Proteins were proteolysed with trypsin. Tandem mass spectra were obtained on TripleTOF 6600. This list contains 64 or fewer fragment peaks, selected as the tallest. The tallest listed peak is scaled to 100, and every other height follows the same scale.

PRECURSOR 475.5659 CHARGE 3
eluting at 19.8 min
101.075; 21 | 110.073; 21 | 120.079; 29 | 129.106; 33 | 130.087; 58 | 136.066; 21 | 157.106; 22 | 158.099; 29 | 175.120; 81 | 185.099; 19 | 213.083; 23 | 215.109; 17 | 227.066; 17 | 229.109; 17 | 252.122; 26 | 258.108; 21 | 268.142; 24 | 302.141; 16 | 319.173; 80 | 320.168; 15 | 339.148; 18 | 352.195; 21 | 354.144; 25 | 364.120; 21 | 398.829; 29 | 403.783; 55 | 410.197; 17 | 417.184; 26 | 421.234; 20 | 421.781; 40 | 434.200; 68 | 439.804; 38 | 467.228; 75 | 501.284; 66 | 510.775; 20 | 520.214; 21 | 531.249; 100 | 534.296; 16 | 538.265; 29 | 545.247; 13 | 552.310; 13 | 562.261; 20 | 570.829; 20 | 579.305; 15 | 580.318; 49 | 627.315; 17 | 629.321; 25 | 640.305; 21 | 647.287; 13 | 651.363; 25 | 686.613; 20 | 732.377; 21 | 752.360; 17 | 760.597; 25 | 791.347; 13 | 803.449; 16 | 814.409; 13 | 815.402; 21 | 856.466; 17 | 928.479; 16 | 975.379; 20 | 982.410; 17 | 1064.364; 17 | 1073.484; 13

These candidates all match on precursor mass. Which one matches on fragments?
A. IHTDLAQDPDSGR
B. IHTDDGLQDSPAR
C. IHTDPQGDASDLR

A, sequence IHTDLAQDPDSGR.

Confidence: very high, 99%
Fragment ions: y1+ = 175.120, y3+ = 319.173, y4+ = 434.200, y5+ = 531.249, y10+ = 1073.484, b3+ = 352.195, b4+ = 467.228, b5+ = 580.318, y3-NH3+ = 302.141, y12-H2O++ = 647.287, b10-NH3++ = 545.247, internal HTD = 354.144, imm(H) = 110.073